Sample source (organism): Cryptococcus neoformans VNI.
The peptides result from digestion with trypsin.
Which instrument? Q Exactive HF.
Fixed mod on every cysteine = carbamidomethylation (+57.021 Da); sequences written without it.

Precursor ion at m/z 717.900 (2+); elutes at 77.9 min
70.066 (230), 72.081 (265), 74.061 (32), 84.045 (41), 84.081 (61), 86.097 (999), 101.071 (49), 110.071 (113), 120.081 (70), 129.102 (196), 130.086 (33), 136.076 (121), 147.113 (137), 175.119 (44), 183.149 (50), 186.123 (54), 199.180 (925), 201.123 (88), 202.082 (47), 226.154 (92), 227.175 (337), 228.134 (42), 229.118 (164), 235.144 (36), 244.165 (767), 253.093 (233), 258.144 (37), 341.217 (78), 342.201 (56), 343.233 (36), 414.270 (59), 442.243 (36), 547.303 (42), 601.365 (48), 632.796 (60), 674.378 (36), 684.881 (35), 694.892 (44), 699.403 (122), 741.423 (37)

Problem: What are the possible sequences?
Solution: DLINSHLVEAVPK (confident, 99%)

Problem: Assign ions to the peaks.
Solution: 70.066 [P immonium], 72.081 [V immonium], 84.045 [E-H2O immonium], 84.081 [K-NH3 immonium], 86.097 [L/I immonium], 110.071 [H immonium], 129.102 [y(1)-H2O], 130.086 [y(1)-NH3], 147.113 [y(1)], 199.180 [internal LI-CO], 201.123 [a(2)], 202.082 [internal NS], 226.154 [y(2)-H2O], 227.175 [internal LI], 228.134 [internal IN], 229.118 [b(2)], 244.165 [y(2)], 341.217 [internal LIN], 342.201 [b(3)], 343.233 [y(3)], 414.270 [y(4)], 547.303 [y(10)^2]

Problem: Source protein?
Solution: Vacuolar transporter chaperone complex subunit 4 (CNAG_01263, J9VQL2), residues 501 to 513.

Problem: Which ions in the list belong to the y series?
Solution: y1, y2, y3, y4 and y10.

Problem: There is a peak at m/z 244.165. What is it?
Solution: m/z: 244.165 | Ion: y(2) | Description: the last 2 residues (PK), charge 1+